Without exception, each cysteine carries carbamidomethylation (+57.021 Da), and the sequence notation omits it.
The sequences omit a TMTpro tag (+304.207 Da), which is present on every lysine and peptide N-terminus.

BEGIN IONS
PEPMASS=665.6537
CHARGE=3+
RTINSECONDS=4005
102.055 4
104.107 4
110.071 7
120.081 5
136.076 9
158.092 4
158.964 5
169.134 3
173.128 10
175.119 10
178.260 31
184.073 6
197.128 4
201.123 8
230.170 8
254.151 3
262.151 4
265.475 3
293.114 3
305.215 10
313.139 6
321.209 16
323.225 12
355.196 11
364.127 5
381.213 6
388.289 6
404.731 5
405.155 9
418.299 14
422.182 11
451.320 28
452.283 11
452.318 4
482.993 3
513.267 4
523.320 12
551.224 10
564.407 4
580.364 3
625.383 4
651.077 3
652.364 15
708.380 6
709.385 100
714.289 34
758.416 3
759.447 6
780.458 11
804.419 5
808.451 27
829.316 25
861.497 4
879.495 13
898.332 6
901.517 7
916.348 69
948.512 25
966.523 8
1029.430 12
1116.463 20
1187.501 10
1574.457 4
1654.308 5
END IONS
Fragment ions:
y1 +R: 175.12
y2 +S: 262.15
y3 +C: 422.18
y4 +E: 551.22
y5 +Y: 714.29
y6 +D: 829.32
y7 +S: 916.35
y8 +L: 1029.43
y9 +S: 1116.46
y10 +A: 1187.50
b1 +F: 452.28
b2 +A: 523.32
b3 +E: 652.36
b4 +G: 709.39
b5 +V: 808.45
b6 +A: 879.50
b7 +S: 966.52
y1-NH3: 158.09
y3-NH3: 405.16
y7-H2O: 898.33
b7-H2O: 948.51
a5: 780.46
int(SL-CO): 173.13
int(SL): 201.12
int(YE): 293.11
immonium E: 102.06
immonium F: 120.08
immonium Y: 136.08
intact tag: 305.22
Best match: FAEGVASLSDYECSR 99%
Mods: only the fixed ones | Calculated mass: 1993.9376 Da | Mass error: +0.8 ppm | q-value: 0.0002 | Protein: T-complex protein 11-like protein 2 (Tcp11l2, Q8K1H7) | Residues: 23-37 | Organism: Mus musculus

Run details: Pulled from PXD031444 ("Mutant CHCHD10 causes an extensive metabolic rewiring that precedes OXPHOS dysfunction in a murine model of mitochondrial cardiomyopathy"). The analysed material came from Mus musculus. Sample details: material: heart. Protein cleavage by trypsin. Tandem mass spectra were obtained on Orbitrap Fusion Lumos by means of HCD fragmentation.